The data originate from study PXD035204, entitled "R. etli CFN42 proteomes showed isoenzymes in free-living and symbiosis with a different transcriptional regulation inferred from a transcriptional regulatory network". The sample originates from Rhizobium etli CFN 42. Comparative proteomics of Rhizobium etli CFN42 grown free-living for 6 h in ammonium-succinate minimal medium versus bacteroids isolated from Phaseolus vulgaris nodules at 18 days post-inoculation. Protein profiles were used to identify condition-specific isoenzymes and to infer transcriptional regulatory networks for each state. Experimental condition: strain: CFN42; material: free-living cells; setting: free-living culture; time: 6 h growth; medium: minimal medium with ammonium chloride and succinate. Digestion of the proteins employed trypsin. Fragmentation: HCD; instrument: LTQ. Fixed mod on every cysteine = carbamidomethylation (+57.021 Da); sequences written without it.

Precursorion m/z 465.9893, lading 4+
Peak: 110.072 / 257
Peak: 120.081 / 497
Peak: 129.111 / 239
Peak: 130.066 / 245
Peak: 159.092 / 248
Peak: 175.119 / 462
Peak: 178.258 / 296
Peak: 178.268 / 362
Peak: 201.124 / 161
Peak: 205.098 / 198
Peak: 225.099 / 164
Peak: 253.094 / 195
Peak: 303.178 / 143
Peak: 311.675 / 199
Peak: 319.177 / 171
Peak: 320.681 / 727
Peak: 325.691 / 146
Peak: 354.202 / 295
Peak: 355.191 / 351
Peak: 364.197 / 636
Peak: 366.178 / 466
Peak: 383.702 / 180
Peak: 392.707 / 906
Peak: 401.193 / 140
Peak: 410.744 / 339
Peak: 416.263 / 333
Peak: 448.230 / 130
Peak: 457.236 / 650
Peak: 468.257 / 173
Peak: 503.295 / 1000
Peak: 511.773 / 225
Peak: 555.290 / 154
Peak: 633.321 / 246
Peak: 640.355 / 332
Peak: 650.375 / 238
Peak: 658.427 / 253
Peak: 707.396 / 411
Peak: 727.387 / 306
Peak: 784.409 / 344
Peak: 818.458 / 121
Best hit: LDHIWSSSDLGPHLQR
Chance of being right: 99%
PTMs: none | Monoisotopic mass: 1859.9278 Da | Intensity explained: 31% | Backbone bonds with an ion: 10 of 15 | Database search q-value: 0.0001 | Source protein: Exodeoxyribonuclease III protein (xthA3, Q2K371) | Taxon: Rhizobium etli | Measured neutral mass: 1859.928 Da
Matched peaks:
- y1+, 175.119
- y2+, 303.178
- y3+, 416.263
- y5+, 650.375
- y5++, 325.691
- y6+, 707.396
- y6++, 354.202
- y7++, 410.744
- y8++, 468.257
- y9++, 511.773
- y10++, 555.290
- b3+, 366.178
- a2+, 201.124
- imm H, 110.072
- imm W, 159.092